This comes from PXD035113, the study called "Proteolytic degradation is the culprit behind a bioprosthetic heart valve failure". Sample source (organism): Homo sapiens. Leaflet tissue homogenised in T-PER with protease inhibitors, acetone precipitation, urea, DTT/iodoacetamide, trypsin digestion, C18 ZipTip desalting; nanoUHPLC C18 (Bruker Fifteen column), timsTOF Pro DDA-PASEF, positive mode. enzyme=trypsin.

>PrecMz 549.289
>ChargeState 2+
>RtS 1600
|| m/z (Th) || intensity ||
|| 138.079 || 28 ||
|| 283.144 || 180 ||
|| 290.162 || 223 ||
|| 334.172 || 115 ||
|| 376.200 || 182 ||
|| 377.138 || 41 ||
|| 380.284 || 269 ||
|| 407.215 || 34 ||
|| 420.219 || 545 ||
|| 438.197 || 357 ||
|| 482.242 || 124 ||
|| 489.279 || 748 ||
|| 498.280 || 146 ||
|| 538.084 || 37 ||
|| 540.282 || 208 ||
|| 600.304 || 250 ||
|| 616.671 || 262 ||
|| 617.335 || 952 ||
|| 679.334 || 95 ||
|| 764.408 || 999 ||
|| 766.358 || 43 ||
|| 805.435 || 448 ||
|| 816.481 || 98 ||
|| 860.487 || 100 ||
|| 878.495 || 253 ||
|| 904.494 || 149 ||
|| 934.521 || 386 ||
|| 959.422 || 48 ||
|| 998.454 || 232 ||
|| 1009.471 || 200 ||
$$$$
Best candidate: YGIFQINSR
Estimated confidence: near certain
Molecular formula: C50H76N14O14 | Bond coverage: 5 of 8 | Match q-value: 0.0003 | From protein: Lysozyme C (LYZ, P61626) | Residues: 72-80 | Species: Homo sapiens | Observed mass: 1096.563 Da | Cleavage: one end was not made by the enzyme | Order taken from the database: G2-I3, N7-R9
Assignments: 376.200 y3, 489.279 y4, 617.335 y5, 764.408 y6, 934.521 y8, 334.172 b3, 600.304 y5-NH3, 540.282 p-H2O²⁺